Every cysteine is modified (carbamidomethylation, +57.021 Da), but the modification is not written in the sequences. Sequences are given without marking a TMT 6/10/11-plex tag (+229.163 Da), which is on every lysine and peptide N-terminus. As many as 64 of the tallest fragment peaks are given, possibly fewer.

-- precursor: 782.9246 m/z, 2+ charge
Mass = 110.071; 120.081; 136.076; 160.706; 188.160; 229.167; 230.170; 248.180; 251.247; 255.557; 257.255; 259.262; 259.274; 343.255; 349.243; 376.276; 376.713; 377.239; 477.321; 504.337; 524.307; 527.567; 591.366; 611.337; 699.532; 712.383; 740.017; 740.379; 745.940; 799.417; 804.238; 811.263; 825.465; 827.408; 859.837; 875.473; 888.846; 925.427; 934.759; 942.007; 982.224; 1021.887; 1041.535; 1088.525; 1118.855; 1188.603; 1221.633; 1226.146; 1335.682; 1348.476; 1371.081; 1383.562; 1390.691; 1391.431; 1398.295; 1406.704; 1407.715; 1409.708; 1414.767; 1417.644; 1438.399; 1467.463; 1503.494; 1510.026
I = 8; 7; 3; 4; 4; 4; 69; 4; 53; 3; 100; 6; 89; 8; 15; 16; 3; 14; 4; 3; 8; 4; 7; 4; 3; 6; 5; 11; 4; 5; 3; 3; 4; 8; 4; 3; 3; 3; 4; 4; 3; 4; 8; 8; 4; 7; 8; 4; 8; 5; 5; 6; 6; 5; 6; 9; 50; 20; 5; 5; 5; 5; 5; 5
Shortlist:
  FFSESFNTK: 99%
Error: +0.5 ppm
Share of listed intensity explained: 28%
Bonds covered: 8 of 8
From protein: Uncharacterized protein (MGAL_10B058394, A0A8B6H1T0)
Location: 266-274
Taxon: Mytilus galloprovincialis
Precursor neutral mass: 1563.835 Da
Peak labels: 120.081 -> imm F, 230.170 -> tag ion, 349.243 -> a1+, 376.276 -> y1+, 377.239 -> b1+, 477.321 -> y2+, 524.307 -> b2+, 591.366 -> y3+, 611.337 -> b3+, 712.383 -> a4+, 740.379 -> b4+, 799.417 -> a5+, 825.465 -> y5+, 827.408 -> b5+, 1041.535 -> y7+, 1088.525 -> b7+, 1188.603 -> y8+

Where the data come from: The sample was sourced from Mytilus galloprovincialis. Sample details: run type: fraction series; material: gills; mixed conditions: control, solvent control (acetone) and TDCPP 10 µg/L at 7 and 28 days; extract: high pH reversed-phase peptide fraction; fraction: fraction 7. The proteins had been digested by trypsin. MS instrument: LTQ Orbitrap Elite.